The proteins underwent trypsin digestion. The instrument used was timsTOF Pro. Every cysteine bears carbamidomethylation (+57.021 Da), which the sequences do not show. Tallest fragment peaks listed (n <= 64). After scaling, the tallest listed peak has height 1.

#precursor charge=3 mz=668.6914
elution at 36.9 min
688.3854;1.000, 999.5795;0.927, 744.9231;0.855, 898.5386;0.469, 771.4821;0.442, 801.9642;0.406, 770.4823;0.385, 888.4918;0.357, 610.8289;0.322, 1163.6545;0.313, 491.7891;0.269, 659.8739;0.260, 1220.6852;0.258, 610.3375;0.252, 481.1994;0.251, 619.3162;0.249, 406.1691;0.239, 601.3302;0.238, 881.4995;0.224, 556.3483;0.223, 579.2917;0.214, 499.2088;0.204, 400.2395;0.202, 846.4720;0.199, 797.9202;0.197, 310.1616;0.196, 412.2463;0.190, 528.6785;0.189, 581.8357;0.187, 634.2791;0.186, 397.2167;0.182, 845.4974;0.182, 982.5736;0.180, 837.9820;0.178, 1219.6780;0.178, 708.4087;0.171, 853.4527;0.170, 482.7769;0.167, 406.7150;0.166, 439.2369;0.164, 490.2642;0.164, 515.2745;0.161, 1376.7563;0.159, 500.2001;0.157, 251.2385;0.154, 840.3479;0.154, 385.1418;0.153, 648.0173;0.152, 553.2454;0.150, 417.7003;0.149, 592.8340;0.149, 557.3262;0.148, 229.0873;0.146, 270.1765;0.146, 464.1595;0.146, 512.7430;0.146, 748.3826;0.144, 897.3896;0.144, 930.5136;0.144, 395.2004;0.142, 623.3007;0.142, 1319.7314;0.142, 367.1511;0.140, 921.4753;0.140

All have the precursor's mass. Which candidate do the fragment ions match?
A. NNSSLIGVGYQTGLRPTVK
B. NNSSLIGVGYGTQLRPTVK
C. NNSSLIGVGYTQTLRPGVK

Answer: C

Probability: 99%
Identified fragments: [(229.0873, "b2"), (270.1765, "IGV internal"), (385.1418, "b4-H2O"), (491.7891, "y9-NH3^2"), (499.2088, "b5-NH3"), (556.3483, "y5"), (581.8357, "y10^2"), (601.3302, "y11-H2O^2"), (610.3375, "y11^2"), (659.8739, "y12^2"), (688.3854, "y13^2"), (744.9231, "y14^2"), (770.4823, "y7"), (881.4995, "y8-NH3"), (888.4918, "y17^2"), (898.5386, "y8"), (982.5736, "y9-NH3"), (999.5795, "y9"), (1219.6780, "y11"), (1220.6852, "y11 iso1")]